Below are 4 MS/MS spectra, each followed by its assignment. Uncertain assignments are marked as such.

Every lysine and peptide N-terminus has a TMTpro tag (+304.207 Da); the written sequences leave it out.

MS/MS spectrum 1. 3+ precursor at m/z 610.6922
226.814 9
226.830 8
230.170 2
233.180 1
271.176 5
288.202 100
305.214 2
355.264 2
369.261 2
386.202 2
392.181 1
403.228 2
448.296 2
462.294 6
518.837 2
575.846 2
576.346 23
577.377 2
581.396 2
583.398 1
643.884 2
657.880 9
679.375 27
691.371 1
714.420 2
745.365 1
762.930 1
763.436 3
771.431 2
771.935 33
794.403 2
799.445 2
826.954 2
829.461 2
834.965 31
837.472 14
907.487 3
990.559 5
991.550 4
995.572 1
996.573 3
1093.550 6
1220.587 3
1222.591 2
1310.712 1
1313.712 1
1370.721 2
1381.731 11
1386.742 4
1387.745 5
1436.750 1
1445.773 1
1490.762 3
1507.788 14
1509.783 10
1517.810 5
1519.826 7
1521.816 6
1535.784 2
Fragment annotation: 288.202 y2, 403.228 y3, 679.375 y5, 794.403 y6, 907.487 y7, 1093.550 y9, 369.261 b1²⁺, 462.294 b3²⁺, 518.837 b4²⁺, 576.346 b5²⁺, 657.880 b6²⁺, 714.420 b7²⁺, 771.935 b8²⁺, 271.176 y2-NH3, 386.202 y3-NH3, 762.930 b8-H2O²⁺, 392.181 internal-LDY, 305.214 cleaved tag
Peptide: KGELDYLDLR
How sure: tentative, 50%
Close rivals: KGELDYIDLR, tentative, 50%
I/L variants: identical fragment masses.

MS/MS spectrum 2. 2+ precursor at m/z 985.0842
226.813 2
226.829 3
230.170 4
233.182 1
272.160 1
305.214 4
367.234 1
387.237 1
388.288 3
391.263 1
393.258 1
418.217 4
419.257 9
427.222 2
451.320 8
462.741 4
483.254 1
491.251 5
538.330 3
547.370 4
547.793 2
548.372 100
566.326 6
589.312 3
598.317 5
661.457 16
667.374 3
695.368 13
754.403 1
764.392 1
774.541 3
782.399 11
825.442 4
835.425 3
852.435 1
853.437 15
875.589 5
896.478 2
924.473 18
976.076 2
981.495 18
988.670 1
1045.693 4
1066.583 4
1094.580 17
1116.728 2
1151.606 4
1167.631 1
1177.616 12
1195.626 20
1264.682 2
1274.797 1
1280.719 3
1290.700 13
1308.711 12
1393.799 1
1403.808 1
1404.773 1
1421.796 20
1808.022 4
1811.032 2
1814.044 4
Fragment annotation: 451.320 y1, 548.372 y2, 661.457 y3, 774.541 y4, 875.589 y5, 988.670 y6, 1045.693 y7, 1116.728 y8, 1274.797 y10, 419.257 b1, 566.326 b2, 695.368 b3, 782.399 b4, 853.437 b5, 924.473 b6, 981.495 b7, 1094.580 b8, 1195.626 b9, 1308.711 b10, 1421.796 b11, 764.392 b4-H2O, 835.425 b5-H2O, 1177.616 b9-H2O, 1290.700 b10-H2O, 1404.773 b11-NH3, 391.263 a1, 538.330 a2, 667.374 a3, 754.403 a4, 825.442 a5, 896.478 a6, 1066.583 a8, 1167.631 a9, 1280.719 a10, 1393.799 a11, 976.076 p-H2O²⁺, 272.160 internal-GLT, 305.214 cleaved tag
Peptide: NFESAAGLTIIPK
How sure: firm, 99%
Species: Bdellovibrio bacteriovorus
Order not fixed by the main ion series: none

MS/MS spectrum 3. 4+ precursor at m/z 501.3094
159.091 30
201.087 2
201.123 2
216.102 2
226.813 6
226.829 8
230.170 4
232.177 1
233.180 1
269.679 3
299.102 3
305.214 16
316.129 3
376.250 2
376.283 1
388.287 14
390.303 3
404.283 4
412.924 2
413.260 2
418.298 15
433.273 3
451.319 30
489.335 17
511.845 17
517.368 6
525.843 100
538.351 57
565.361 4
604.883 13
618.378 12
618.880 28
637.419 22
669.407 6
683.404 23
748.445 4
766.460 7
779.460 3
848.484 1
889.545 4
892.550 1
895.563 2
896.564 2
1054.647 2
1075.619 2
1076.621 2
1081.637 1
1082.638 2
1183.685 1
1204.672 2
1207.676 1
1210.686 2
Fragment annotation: 451.319 y1, 538.351 y2, 269.679 y2²⁺, 637.419 y3, 766.460 y4, 418.298 b1, 489.335 b2, 618.378 b3, 525.843 b4²⁺, 618.880 b5²⁺, 683.404 b6²⁺, 748.445 y4-H2O, 390.303 a1, 201.087 internal-AE, 316.129 internal-WE, 159.091 immonium W, 305.214 cleaved tag
Peptide: LAEKWEVSK
How sure: firm, 99%
Species: Bdellovibrio bacteriovorus
Order not fixed by the main ion series: none

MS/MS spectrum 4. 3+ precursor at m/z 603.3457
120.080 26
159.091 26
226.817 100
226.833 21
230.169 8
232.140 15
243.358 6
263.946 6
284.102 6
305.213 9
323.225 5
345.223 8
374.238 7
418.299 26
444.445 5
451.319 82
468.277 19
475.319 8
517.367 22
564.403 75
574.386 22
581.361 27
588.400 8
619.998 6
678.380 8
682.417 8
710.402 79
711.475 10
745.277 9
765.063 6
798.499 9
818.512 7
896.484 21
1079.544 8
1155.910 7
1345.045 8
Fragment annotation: 451.319 y1, 564.403 y2, 711.475 y3, 798.499 y4, 468.277 b1, 581.361 b2, 710.402 b3, 896.484 b4, 1079.544 b6-H2O, 120.080 immonium F, 159.091 immonium W, 305.213 cleaved tag
Peptide: YLEWNSFLK
How sure: firm, 99%
Species: Bdellovibrio bacteriovorus
Order not fixed by the main ion series: none

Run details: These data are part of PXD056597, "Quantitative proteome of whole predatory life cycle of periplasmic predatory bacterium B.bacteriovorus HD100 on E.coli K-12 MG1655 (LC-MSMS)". Organism of origin: Bdellovibrio bacteriovorus HD100. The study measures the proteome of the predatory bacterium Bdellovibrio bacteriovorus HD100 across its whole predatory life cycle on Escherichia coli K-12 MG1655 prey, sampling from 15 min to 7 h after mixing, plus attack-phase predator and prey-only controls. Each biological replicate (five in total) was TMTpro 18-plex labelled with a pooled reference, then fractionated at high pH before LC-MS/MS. The protease used was trypsin. The mass spectrometer used for acquisition was Orbitrap Fusion Lumos.